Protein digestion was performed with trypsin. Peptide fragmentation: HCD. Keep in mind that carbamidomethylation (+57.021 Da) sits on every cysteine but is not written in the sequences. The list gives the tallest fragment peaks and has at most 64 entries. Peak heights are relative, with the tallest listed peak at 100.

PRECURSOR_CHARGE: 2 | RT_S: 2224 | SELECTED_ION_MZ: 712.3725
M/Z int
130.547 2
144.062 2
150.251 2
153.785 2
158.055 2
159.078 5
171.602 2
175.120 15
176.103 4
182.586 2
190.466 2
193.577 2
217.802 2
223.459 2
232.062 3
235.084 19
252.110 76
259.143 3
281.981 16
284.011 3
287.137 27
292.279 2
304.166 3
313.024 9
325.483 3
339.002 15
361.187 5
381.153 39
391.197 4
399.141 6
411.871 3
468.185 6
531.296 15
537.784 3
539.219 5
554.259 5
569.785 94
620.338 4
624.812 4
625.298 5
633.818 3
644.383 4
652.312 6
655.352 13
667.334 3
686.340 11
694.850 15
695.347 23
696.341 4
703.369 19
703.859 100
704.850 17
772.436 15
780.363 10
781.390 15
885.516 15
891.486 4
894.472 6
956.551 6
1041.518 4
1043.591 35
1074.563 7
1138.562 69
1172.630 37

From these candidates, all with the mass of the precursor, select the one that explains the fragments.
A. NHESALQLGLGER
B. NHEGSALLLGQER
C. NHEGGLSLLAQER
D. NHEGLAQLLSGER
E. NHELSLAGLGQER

Best fit: A
Matched b and y fragment ions: 17 for A, 7 for B, 7 for C, 8 for D and 7 for E.

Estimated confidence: confident
Ions assigned: {"159.078": "int. SA", "175.120": "y_1", "235.084": "b_2-17", "252.110": "b_2", "287.137": "y_2-17", "304.166": "y_2", "361.187": "y_3", "381.153": "b_3", "468.185": "b_4", "531.296": "y_5", "539.219": "b_5", "644.383": "y_6", "652.312": "b_6", "655.352": "y_12^2", "703.369": "prec-18^2", "703.859": "prec-17^2", "772.436": "y_7", "780.363": "b_7", "885.516": "y_8", "956.551": "y_9", "1043.591": "y_10", "1172.630": "y_11"}